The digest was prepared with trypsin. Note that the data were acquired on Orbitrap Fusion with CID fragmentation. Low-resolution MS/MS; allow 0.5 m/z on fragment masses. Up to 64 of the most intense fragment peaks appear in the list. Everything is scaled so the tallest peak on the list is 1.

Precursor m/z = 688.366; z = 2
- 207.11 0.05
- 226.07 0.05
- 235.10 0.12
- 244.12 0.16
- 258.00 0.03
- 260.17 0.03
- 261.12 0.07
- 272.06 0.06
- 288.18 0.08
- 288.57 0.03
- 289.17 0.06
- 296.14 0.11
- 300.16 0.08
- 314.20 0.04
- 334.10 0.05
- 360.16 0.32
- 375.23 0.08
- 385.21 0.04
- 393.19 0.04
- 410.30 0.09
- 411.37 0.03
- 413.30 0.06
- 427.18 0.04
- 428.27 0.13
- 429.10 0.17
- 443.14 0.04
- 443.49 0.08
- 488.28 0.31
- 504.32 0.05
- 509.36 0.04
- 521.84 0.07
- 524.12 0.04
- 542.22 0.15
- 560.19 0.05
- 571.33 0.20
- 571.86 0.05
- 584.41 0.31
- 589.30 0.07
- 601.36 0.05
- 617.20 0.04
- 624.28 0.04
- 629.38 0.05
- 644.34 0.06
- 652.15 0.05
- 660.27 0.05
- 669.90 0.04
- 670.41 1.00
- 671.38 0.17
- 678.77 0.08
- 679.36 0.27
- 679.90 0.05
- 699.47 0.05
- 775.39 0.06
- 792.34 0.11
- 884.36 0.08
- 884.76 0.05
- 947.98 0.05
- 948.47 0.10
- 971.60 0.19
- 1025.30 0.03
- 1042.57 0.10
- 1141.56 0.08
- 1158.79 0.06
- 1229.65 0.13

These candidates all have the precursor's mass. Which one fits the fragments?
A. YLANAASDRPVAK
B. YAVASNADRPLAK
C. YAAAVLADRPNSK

Result: B, YAVASNADRPLAK. Matches (b and y ions) = 2 for A, 16 for B and 9 for C.

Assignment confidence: 99%
Fragment annotation:
mz,ion
207.11,a2
235.10,b2
314.20,y3-NH3
334.10,b3
410.30,y4-H2O
411.37,y4-H2O 13C
428.27,y4
521.84,y10++
571.33,y11++
584.41,y5
589.30,b6-NH3
660.27,b7-NH3
679.36,parent-H2O++
699.47,y6
775.39,b8-NH3
792.34,b8
948.47,b9
971.60,y9
1042.57,y10
1141.56,y11 or b11-NH3
1229.65,b12